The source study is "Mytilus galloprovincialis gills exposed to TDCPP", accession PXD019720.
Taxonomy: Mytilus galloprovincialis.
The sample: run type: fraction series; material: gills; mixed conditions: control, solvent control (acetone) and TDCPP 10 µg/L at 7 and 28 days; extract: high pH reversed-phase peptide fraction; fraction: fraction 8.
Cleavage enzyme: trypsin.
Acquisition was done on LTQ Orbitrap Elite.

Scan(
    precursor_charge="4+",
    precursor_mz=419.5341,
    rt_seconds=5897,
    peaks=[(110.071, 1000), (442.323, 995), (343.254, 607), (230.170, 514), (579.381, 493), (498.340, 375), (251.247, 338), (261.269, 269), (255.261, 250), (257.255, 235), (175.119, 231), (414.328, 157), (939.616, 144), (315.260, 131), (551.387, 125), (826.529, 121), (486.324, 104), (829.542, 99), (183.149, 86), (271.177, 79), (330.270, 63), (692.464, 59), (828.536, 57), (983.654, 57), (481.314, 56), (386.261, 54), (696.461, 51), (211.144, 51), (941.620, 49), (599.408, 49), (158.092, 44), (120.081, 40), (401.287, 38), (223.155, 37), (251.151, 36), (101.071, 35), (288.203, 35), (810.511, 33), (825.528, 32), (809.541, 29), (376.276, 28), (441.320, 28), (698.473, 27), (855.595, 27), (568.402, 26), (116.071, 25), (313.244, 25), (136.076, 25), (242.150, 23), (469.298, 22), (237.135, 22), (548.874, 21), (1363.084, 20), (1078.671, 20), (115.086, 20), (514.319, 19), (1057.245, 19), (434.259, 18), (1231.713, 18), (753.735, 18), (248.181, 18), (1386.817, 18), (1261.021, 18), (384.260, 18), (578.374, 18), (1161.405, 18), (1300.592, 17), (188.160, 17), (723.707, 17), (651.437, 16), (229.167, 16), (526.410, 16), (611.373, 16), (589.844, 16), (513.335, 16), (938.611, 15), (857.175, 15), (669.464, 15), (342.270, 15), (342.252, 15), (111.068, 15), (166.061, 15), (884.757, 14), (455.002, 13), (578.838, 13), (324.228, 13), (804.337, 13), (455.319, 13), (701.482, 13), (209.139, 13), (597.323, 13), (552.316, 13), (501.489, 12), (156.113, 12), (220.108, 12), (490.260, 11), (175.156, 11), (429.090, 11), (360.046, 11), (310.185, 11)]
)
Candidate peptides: {"[TMT6plex]-LVHIQK[TMT6plex]PILR": "99%"}
Elemental formula: C73[13C]8H141N19[15N]2O16
Theoretical neutral mass: 1674.1074 Da
Precursor error: -0.1 ppm
Share of listed intensity explained: 68%
Bond coverage: 9 of 9
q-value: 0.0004
Organism: Mytilus galloprovincialis
Annotation:
101.071  Q immonium
110.071  H immonium
158.092  y1-NH3
175.119  y1
183.149  int PI-CO
209.139  int VH-CO
211.144  int PI
223.155  int HI-CO
230.170  intact tag
237.135  int VH
242.150  int IQ
251.151  int HI
271.177  y2-NH3
288.203  y2
315.260  a1
324.228  int PIL
343.254  b1
384.260  y3-NH3
401.287  y3
414.328  a2
442.323  b2
455.319  int K[TMT6plex]P
481.314  y4-NH3
486.324  int QK[TMT6plex]
498.340  y4
548.874  y7^2
551.387  a3
568.402  int K[TMT6plex]PI
579.381  b3
599.408  int IQK[TMT6plex]
692.464  b4
696.461  int IQK[TMT6plex]P
855.595  y5
983.654  y6